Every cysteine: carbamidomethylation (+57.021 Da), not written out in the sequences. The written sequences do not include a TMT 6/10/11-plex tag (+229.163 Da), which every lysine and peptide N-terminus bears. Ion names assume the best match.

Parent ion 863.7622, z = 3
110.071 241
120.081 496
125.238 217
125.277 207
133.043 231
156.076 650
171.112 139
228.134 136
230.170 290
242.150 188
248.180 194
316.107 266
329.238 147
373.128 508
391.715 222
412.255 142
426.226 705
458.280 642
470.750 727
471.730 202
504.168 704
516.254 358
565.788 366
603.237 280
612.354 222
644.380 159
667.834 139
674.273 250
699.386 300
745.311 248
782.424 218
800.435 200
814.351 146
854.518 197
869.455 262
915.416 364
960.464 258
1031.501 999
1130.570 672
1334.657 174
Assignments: 1031.50 -> b8, 504.17 -> y4, 1130.57 -> b9, 156.08 -> y1, 458.28 -> b2, 373.13 -> y3, 120.08 -> immonium F, 915.42 -> y9, 699.39 -> b5, 230.17 -> tag ion, 603.24 -> y5, 316.11 -> y2, 960.46 -> b7, 674.27 -> y6, 745.31 -> y7, 110.07 -> immonium H, 133.04 -> immonium C(cam), 612.35 -> b4, 782.42 -> b6-H2O, 800.44 -> b6, 242.15 -> int LGA, 1334.66 -> b11, 329.24 -> b1, 171.11 -> int AV, 228.13 -> int GLG
Best hit: VEPGSTCAVFGLGAVGLAAVMGCH
Match confidence: secure
Also possible: nothing close
Molecular formula: C109[13C]4H182N29[15N]O33S3
Calculated mass: 2588.2752 Da
Mass error: -4.0 ppm
Explained intensity: 68%
Cleavages seen: 17 of 23
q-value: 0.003
Protein: Alcohol dehydrogenase 8b (LOC115543782, A0A8C5CKV0)
Precursor neutral mass: 2588.265 Da
Residues whose order the peaks leave open: P3-G4, F10-G11, L12-V15, G16-L17

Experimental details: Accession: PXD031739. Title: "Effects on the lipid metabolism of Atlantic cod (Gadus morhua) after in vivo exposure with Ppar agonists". The sample was obtained from Gadus morhua. Sample conditions: material: liver. Digestion of the proteins employed trypsin. Mass spectrometer Q Exactive, fragmentation HCD.